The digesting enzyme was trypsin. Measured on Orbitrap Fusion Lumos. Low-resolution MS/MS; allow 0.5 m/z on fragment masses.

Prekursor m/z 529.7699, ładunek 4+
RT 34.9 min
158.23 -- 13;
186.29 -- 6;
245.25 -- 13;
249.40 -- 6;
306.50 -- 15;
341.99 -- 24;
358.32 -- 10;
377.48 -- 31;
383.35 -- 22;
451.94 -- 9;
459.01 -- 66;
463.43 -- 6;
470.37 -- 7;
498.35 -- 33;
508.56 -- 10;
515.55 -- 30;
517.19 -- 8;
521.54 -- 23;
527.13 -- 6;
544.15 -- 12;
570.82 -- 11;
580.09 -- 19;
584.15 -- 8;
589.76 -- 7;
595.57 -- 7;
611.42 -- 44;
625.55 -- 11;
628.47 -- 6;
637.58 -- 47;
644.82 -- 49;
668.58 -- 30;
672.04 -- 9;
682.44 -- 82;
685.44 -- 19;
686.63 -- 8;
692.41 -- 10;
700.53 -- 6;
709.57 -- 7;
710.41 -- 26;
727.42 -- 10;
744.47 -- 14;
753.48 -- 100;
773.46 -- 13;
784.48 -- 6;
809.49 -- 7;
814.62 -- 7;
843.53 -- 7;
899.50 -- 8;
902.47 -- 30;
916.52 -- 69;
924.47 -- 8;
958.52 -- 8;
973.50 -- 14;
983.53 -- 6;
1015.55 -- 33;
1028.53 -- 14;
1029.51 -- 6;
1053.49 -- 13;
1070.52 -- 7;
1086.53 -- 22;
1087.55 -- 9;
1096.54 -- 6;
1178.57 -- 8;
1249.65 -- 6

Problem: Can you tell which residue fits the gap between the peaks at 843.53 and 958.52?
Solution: The interval measures 114.99 and matches aspartate (D), residue mass 115.03.

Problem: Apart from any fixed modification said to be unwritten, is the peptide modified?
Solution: No reportable modification.

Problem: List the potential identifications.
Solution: {"NAFRPGTVDELYAALDHAR": 0.99}

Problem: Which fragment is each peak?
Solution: a2 or y1-NH3 158.23, b2 186.29, b4++ 245.25, y5++ 306.50, y6++ 341.99, y7++ 377.48, y3 383.35, y4 498.35, y9++ 515.55, b10++ 544.15, y10-H2O++ 570.82, y10++ 580.09, y16+++ 595.57, y5 611.42, y11-H2O++ 628.47, y11++ 637.58, y17+++ 644.82, y6 682.44, b7-NH3 727.42, b7 744.47, y7 753.48, y15++ 814.62, b8 843.53, y8-NH3 899.50, y8 916.52, b9 958.52, b10-NH3 1070.52

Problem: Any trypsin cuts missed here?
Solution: None.